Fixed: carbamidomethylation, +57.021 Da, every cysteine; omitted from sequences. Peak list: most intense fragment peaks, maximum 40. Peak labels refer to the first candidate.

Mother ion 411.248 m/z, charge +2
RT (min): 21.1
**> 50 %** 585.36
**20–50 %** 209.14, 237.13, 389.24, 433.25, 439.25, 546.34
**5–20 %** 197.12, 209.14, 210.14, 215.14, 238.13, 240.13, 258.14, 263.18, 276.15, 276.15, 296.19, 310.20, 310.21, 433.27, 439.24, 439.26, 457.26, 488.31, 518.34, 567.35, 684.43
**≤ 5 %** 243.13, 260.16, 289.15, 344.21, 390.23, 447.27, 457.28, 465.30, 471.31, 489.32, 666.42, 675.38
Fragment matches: nothing assigned
Match: unknown

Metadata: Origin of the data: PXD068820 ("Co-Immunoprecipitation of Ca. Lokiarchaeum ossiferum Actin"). Biological source: Candidatus Lokiarchaeum ossiferum. Sample details: material: formaldehyde-crosslinked cell lysate; treatment: IgG beads (control); extract: immunoprecipitation, on-bead digest. The proteins were cleaved with trypsin. The spectra were recorded on timsTOF HT.